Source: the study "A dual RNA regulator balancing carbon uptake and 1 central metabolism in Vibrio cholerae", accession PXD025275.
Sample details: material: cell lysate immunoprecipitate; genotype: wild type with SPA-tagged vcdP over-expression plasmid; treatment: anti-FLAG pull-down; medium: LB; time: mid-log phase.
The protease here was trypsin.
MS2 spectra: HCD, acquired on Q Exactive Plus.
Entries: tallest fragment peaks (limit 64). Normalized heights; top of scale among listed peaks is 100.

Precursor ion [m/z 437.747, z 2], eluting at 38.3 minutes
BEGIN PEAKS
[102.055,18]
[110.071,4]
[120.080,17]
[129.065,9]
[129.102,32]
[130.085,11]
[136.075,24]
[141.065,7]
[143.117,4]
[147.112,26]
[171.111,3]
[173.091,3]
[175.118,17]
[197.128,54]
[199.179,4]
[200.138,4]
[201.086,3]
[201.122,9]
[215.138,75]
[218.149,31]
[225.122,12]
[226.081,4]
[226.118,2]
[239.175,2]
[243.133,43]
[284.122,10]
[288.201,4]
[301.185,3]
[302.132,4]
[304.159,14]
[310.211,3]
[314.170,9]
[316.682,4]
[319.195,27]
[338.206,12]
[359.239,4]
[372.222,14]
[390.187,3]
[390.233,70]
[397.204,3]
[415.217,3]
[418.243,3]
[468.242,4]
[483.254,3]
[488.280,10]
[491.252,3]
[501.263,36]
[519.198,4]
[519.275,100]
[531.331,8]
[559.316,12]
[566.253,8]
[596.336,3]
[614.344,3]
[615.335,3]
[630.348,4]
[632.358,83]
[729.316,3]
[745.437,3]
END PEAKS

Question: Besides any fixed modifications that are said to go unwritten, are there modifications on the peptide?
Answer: The answer is no.

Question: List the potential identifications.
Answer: ELLEATAK - secure

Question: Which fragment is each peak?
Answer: 147.112 is y1 +K, 218.149 is y2 +A, 319.195 is y3 +T, 390.233 is y4 +A, 519.275 is y5 +E, 632.358 is y6 +L, 316.682 is y6++, 745.437 is y7 +L, 243.133 is b2 +EL, 129.102 is y1-H2O, 130.085 is y1-NH3, 200.138 is y2-H2O, 201.122 is y2-NH3, 301.185 is y3-H2O, 372.222 is y4-H2O, 501.263 is y5-H2O, 614.344 is y6-H2O, 615.335 is y6-NH3, 225.122 is b2-H2O, 338.206 is b3-H2O, 102.055 is a1, 215.138 is a2, 173.091 is int(AT), 201.086 is int(EA), 284.122 is int(EAT-H2O), 302.132 is int(EAT), 314.170 is int(LEA), 415.217 is int(LEAT)